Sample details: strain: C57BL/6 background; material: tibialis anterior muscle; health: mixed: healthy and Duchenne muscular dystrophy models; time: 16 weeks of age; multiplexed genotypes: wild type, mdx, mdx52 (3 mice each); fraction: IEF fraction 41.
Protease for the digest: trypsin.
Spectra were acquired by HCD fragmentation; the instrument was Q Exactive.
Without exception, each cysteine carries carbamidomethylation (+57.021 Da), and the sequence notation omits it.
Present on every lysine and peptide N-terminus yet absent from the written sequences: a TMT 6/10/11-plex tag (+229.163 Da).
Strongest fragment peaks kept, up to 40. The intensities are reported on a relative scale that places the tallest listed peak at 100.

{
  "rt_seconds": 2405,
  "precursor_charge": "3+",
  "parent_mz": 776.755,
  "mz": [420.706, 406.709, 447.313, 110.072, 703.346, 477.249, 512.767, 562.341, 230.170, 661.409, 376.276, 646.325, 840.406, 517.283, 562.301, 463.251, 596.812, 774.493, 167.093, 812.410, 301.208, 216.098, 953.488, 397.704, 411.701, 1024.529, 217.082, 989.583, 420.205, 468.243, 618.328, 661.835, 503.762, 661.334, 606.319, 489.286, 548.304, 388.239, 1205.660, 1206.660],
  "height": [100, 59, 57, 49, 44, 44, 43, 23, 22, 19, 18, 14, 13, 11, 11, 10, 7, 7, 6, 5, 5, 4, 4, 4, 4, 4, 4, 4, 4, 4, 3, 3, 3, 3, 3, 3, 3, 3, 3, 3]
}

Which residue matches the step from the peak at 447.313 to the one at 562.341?
The distance between the peaks is 115.028, which fits the residue mass of aspartate (D), 115.027.

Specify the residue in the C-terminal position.
K (lysine).

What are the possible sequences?
ASEEGHLAVSESQLVDAK (99%)

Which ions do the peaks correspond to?
imm. H at 110.07; int SQ at 216.10; int SE at 217.08; intact tag at 230.17; b(1) at 301.21; y(1) at 376.28; b(2) at 388.24; b(6)-H2O++ at 411.70; b(6)++ at 420.71; y(2) at 447.31; b(7)-H2O++ at 468.24; b(7)++ at 477.25; a(3) at 489.29; b(8)-H2O++ at 503.76; b(8)++ at 512.77; b(3) at 517.28; b(9)++ at 562.30; y(3) at 562.34; b(10)-H2O++ at 596.81; a(4) at 618.33; b(4) at 646.33; b(11)-H2O++ at 661.33; y(4) at 661.41; b(11)-H2O++ isotope at 661.84; b(5) at 703.35; y(5) at 774.49; a(6) at 812.41; b(6) at 840.41; b(7) at 953.49; y(7) at 989.58; b(8) at 1024.53; y(9) at 1205.66; y(9) isotope at 1206.66

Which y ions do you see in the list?
y1, y2, y3, y4, y5, y7 and y9.